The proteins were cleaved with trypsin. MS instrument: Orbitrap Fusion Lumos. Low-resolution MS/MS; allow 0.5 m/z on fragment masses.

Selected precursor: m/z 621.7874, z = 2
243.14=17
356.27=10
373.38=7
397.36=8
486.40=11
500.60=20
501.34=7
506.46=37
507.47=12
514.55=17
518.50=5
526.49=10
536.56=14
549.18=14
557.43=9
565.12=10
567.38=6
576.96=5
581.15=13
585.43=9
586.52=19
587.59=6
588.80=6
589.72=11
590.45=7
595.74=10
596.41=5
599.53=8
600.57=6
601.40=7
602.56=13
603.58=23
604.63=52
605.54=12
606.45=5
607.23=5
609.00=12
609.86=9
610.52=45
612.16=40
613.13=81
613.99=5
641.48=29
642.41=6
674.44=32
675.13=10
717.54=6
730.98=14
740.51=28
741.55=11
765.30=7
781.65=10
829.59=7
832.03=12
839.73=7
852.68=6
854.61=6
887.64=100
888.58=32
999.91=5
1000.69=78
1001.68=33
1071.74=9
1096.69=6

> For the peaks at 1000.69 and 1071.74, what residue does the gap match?
The gap comes to 71.05. The residue that fits is alanine (A), residue mass 71.04.

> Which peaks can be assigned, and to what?
- 887.64: y7
- 613.13: prec-H2O 2+
- 1000.69: y8
- 1001.68: y8 isotope
- 888.58: y7 isotope
- 641.48: y5
- 740.51: y6
- 243.14: b3
- 536.56: y9 2+
- 602.56: b6
- 741.55: y6 isotope
- 486.40: b5-NH3
- 356.27: b4
- 526.49: y4
- 565.12: y10 2+
- 585.43: b6-NH3
- 1071.74: y9
- 397.36: y3
- 829.59: b8-NH3
- 1096.69: b10
- 642.41: y5 isotope
- 717.54: b7

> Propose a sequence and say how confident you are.
1) NGAIM[Oxidation]VDEYSK (high)